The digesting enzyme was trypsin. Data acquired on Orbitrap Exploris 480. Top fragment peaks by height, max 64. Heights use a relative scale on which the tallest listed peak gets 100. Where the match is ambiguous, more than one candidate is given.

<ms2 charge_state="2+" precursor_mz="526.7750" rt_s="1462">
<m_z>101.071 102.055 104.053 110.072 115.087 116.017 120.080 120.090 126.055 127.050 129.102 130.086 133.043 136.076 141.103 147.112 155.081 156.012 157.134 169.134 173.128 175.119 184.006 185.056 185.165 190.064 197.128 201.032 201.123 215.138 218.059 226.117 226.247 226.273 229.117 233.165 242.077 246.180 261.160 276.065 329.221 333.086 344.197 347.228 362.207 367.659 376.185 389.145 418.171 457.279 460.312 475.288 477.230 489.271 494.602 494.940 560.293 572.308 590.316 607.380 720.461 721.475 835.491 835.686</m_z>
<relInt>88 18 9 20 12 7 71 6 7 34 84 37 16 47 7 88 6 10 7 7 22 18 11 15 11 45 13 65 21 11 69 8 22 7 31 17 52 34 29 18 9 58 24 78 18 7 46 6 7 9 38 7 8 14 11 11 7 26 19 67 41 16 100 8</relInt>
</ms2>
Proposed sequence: GC[+57.0215]DLFITVK
Conf.: confident, 99%
Mods: carbamidomethylation on C2 | Formula: C47H77N11O14S | Precursor error: -1.7 ppm | Intensity explained: 64% | Backbone bonds with an ion: 7 of 8 | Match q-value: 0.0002 | Residues whose order the peaks leave open: G1-C2
Annotation: 147.11 y1, 246.18 y2, 347.23 y3, 460.31 y4, 607.38 y5, 720.46 y6, 835.49 y7, 218.06 b2, 333.09 b3, 129.10 y1-H2O, 130.09 y1-NH3, 329.22 y3-H2O, 190.06 a2, 173.13 int TV-CO, 197.13 int IT-H2O, 201.12 int TV, 215.14 int IT, 229.12 int DL, 233.17 int LF-CO, 261.16 int LF, 276.07 int C[+57.0215]D, 344.20 int FIT-H2O, 362.21 int FIT, 376.19 int DLF, 389.15 int C[+57.0215]DL, 475.29 int LFIT, 489.27 int DLFI, 120.08 imm F, 133.04 imm C(cam)